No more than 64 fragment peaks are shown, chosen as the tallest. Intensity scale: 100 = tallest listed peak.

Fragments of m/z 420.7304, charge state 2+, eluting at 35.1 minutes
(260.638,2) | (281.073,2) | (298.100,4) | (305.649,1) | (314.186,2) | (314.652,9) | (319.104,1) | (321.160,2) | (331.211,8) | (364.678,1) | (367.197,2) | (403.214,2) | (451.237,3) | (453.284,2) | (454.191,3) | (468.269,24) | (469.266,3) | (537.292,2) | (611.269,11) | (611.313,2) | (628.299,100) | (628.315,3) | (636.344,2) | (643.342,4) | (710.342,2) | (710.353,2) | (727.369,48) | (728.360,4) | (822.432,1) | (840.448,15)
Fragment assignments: 331.211: y3, 468.269: y4, 628.299: y5, 314.652: y5(2+), 727.369: y6, 314.186: y3-NH3, 451.237: y4-NH3, 611.269: y5-NH3, 710.342: y6-NH3, 840.448: precursor, 298.100: int. C(+57.02)H, 454.191: int. VC(+57.02)HG
Leading candidate: IVC(+57.02)HGVR
Probability: 0.99
Close rivals: none close
PTMs: carbamidomethylation on C3
Elemental formula: C35H61N13O9S
Explained intensity: 86%
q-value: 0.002
Measured neutral mass: 839.446 Da
Specificity: one end was not made by the enzyme
Order not fixed by the main ion series: G5-R7

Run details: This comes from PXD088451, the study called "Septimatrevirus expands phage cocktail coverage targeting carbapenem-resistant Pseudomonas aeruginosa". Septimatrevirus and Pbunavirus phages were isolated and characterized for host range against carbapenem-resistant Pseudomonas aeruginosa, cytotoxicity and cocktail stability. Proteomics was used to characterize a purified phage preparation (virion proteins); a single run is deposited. For digestion, trypsin was used. Instrument used: timsTOF HT.